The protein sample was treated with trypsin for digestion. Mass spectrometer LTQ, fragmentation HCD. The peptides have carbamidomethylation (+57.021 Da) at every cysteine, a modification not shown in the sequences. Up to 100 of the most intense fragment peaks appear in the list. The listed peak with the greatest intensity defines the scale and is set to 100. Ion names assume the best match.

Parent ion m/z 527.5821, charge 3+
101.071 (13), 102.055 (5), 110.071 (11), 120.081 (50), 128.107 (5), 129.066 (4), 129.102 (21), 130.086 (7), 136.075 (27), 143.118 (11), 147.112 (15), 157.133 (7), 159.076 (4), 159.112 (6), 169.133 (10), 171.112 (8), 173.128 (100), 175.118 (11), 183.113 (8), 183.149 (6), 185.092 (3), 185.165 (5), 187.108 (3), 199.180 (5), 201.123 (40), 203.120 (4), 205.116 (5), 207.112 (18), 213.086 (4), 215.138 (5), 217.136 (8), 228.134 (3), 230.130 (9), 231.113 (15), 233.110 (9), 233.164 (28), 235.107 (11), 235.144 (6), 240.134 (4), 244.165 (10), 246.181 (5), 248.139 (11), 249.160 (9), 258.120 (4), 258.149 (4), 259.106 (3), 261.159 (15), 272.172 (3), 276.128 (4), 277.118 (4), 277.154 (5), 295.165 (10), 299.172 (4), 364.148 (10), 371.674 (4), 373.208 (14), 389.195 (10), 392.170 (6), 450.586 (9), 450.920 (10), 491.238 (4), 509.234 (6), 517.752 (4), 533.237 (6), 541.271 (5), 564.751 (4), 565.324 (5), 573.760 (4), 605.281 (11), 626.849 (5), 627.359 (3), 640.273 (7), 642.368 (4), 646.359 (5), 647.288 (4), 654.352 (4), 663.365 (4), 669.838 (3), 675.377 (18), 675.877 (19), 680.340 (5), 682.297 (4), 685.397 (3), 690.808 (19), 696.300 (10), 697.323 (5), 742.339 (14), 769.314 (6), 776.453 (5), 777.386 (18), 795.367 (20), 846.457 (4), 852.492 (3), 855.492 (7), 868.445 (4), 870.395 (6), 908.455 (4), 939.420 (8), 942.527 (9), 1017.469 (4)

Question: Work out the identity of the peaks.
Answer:
Imm-Q 101.071
Imm-E 102.055
Imm-H 110.071
Imm-F 120.081
a2 173.128
y1 175.118
b2-18 183.113
b2 201.123
int SFE 364.148
y6^2 371.674
y3 392.170
y4 491.238
y8^2 509.234
y9-18^2 564.751
y9^2 573.760
y5 605.281
y10^2 647.288
y11-17^2 682.297
y11^2 690.808
y6 742.339
y7 870.395
y8 1017.469

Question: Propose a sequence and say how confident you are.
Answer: TVSFEFQHNVCGR
Confidence: 99%
Could also be: none

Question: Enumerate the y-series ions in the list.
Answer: y1, y3, y4, y5, y6, y7, y8, y9, y10 and y11.

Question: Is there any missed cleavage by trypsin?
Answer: Zero missed sites.

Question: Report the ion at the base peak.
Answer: m/z 173.128 corresponds to a2, i.e. the first 2 residues (TV), charge 1+, minus CO.